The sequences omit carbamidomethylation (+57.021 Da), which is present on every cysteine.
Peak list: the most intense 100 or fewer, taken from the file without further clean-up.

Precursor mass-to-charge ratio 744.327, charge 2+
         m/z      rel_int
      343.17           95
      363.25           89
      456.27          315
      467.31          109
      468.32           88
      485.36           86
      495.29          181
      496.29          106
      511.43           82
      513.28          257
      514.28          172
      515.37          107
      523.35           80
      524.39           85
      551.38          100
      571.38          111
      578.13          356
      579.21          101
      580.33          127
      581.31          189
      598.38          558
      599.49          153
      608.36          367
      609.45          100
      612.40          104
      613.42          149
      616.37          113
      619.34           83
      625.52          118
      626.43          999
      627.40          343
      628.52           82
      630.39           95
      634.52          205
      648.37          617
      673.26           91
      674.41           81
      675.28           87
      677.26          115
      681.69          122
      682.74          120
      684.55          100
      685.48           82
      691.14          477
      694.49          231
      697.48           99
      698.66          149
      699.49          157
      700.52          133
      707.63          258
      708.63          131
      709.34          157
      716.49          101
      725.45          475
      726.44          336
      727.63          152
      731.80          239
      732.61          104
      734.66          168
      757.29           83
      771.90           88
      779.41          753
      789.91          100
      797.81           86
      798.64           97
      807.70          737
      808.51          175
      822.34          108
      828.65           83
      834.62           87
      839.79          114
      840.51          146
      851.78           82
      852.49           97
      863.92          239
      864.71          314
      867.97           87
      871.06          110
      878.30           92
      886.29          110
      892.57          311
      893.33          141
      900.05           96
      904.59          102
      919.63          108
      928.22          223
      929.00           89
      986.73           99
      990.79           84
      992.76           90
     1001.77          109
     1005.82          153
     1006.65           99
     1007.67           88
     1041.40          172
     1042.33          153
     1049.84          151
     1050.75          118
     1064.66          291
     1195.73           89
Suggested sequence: EYMGDIMGDITSR (high)
Modifications: none | Chemical formula: C61H98N16O23S2 | Monoisotopic mass: 1486.6432 Da | Explained intensity: 20% | Bonds covered: 6 of 12 | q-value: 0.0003 | Protein: Elongation factor G (fusA, P80868) | Location: 613-625 | Species: Bacillus subtilis | Precursor neutral mass: 1486.639 Da | Order taken from the database: E1-Y2, G4-D5, G8-I10, T11-R13
Interpreted peaks: {"363.25": "y3", "648.37": "y6", "779.41": "y7", "892.57": "y8", "1064.66": "y10", "1195.73": "y11", "598.38": "y11++", "709.34": "b6", "840.51": "b7", "578.13": "b5-H2O", "822.34": "b7-H2O", "579.21": "b5-H2O M+1"}

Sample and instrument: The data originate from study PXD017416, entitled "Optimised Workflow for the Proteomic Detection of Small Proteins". Material from Bacillus subtilis subsp. subtilis str. 168 was analysed. Experimental condition: strain: 168 trp+; material: cells (intracellular proteins); extract: Arg-C digest; method: LTQ Orbitrap Elite, CID. Spectra were acquired by CID fragmentation. Fragment m/z values are accurate only to about 0.5.